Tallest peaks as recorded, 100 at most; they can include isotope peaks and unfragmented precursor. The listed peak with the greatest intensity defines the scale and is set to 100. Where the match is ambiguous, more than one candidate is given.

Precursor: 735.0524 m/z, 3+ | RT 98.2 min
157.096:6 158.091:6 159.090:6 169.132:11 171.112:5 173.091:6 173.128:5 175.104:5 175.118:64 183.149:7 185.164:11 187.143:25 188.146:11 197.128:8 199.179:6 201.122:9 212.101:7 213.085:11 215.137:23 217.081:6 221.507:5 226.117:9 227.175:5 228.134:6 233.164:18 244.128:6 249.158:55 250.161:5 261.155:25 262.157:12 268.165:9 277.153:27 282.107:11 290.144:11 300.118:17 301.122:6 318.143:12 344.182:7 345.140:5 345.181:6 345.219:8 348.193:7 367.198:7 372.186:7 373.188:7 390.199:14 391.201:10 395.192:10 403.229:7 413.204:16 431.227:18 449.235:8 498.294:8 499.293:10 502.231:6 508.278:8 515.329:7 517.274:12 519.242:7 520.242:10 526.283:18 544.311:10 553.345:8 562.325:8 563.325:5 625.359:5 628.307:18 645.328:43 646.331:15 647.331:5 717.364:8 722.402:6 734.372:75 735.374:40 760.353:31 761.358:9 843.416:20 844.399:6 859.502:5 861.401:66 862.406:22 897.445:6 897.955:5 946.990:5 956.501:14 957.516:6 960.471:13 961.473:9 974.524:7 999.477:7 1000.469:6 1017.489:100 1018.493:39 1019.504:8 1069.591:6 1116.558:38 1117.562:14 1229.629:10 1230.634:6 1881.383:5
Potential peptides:
  LYATLPDSLLVGVTDQNLDR (prob. 0.99)
PTMs: none; Chemical formula: C97H159N25O33; Calculated monoisotopic mass: 2202.1532 Da; Error: -8.1 ppm; Matched intensity: 65%; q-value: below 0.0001; Protein: Putative Oxidoreductase, Gfo/Idh/MocA family (NITMOv2_3534, A0A0K2GG66); Protein positions: 21-40; Observed mass: 2202.135 Da
Fragment ions: 157.096 = internal VG, 158.091 = y1-NH3, 173.091 = internal AT, 173.128 = internal SL-CO, 175.118 = y1, 187.143 = internal TL-CO, 197.128 = internal TL-H2O, 199.179 = internal LL-CO, 201.122 = internal SL, 213.085 = internal PD, 215.137 = internal TL, 217.081 = internal TD, 227.175 = internal LL, 228.134 = internal NL, 249.158 = a2, 250.161 = a2 M+1, 277.153 = b2, 282.107 = internal PDS-H2O, 290.144 = y2, 300.118 = internal PDS, 301.122 = internal PDS M+1, 345.140 = internal TDQ, 348.193 = b3, 403.229 = y3, 431.227 = b4-H2O, 449.235 = b4, 517.274 = y4, 526.283 = internal PDSLL, 544.311 = b5-H2O, 562.325 = b5, 563.325 = b5 M+1, 628.307 = y5-NH3, 645.328 = y5, 646.331 = y5 M+1, 647.331 = y5 M+2, 760.353 = y6, 761.358 = y6 M+1, 843.416 = b8-H2O, 861.401 = y7, 862.406 = y7 M+1, 956.501 = b9-H2O, 960.471 = y8, 961.473 = y8 M+1, 974.524 = b9, 999.477 = y9-H2O, 1017.489 = y9, 1018.493 = y9 M+1, 1019.504 = y9 M+2, 1069.591 = b10-H2O, 1116.558 = y10, 1117.562 = y10 M+1, 1229.629 = y11, 1230.634 = y11 M+1

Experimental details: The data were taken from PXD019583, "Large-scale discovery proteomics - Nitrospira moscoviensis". The sample was taken from Nitrospira moscoviensis. Conditions of this sample: run type: fraction series; strain: M-1; genome: NZ_CP011801.1; material: cells; medium: NOB mineral salts medium with nitrite; setting: membrane bioreactor, steady state; extract: soluble protein fraction, high pH reversed-phase fractionated; fraction: high pH fraction 6. The protease used was trypsin. Instrument: Q Exactive.